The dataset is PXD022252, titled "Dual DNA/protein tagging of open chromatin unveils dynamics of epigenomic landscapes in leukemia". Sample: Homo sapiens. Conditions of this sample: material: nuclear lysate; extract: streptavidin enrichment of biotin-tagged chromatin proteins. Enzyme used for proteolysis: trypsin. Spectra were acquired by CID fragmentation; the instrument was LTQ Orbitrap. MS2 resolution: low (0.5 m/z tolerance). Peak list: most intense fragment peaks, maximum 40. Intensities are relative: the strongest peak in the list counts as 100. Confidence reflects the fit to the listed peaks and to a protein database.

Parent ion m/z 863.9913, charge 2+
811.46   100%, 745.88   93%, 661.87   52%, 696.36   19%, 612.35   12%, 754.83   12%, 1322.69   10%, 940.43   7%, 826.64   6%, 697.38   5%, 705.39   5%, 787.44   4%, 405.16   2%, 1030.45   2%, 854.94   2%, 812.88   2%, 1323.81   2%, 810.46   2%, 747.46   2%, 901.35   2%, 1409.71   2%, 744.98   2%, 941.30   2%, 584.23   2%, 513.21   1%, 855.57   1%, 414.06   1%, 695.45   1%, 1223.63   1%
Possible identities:
- [TMT6plex]-AIVAIENPADVSVIS | 90%
Modifications: a TMT 6/10/11-plex tag on the N-terminus
Molecular formula: C74[13C]4H132N17[15N]O25
Matched intensity: 13%
Bond coverage: 5 of 14
Order not shown by the fragments: A1-I5, P8-D10, S12-S15
What each peak is:
ion	m/z
y4	405.16
b5	697.38
y8	787.44
b6	826.64
prec-H2O 2+	854.94
y9	901.35
b7	940.43
b7 isotope	941.30
y10	1030.45
b10	1223.63
b11	1322.69
b11 isotope	1323.81